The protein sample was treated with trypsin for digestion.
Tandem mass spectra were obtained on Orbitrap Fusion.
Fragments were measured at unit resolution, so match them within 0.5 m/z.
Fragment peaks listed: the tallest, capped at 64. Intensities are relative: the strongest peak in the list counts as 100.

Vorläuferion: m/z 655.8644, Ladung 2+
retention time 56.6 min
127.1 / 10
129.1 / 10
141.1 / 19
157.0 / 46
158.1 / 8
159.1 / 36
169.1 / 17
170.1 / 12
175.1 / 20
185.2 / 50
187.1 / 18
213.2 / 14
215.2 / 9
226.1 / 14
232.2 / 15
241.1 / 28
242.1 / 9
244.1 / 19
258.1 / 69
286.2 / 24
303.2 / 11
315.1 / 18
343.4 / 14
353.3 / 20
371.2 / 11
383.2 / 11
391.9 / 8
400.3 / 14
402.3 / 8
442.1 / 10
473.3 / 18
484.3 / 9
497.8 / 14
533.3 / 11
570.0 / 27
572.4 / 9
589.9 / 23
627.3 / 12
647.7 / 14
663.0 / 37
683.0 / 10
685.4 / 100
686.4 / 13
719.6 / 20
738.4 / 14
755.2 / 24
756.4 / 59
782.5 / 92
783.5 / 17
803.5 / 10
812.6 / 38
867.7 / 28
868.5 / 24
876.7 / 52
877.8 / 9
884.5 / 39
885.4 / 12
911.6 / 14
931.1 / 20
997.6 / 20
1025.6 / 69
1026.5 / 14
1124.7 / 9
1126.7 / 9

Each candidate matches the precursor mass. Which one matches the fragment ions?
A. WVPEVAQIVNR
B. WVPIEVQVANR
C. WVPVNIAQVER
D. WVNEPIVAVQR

Answer: D
b and y ions that find a matching peak: 7 for A, 7 for B, 5 for C and 14 for D.

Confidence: 99%
Marked peaks:
- y6, 685.4
- y7, 782.5
- a2, 258.1
- y9, 1025.6
- y1-18, 157.0
- b2, 286.2
- y1, 175.1
- y4, 473.3
- y7+i, 783.5
- b3, 400.3
- y8, 911.6
- y6^2, 343.4
- y9+i, 1026.5
- y6+i, 686.4
- b3-17, 383.2
- y2, 303.2
- y5, 572.4
- y10, 1124.7
- y3, 402.3
- y7^2, 391.9